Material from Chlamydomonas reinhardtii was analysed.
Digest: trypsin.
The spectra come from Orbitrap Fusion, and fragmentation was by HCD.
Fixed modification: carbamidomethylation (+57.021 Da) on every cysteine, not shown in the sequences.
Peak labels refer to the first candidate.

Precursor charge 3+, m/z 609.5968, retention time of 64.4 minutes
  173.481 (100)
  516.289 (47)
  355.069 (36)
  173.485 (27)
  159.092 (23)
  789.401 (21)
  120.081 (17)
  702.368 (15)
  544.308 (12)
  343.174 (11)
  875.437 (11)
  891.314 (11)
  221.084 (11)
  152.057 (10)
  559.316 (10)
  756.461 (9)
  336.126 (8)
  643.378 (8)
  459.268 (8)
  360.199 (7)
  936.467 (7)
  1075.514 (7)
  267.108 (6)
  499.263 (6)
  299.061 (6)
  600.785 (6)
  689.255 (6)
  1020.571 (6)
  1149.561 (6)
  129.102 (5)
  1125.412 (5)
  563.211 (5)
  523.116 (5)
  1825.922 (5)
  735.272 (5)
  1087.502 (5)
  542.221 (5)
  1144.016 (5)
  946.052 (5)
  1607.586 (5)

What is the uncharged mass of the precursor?
First m/z − 1.00728, then × 3: 1825.769 Da.

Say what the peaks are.
* 360.199 = y3+ +ANR
* 459.268 = y4+ +V
* 516.289 = y5+ +G
* 702.368 = y6+ +W
* 789.401 = y7+ +S
* 936.467 = y8+ +F
* 267.108 = b2+ +HE
* 542.221 = b5+ +TSS
* 689.255 = b6+ +M[+15.9949]
* 891.314 = b8+ +SD
* 1125.412 = b10+ +FS
* 563.211 = b10++
* 343.174 = y3-NH3+
* 499.263 = y5-NH3+
* 336.126 = b6-H2O++
* 120.081 = F immonium
* 159.092 = W immonium

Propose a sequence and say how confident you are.
HETSSM[+15.9949]SDFSWGVANR
Match probability: 0.99

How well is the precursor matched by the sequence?
Referenced to the computed m/z of 609.5969, the error is -0.2 ppm.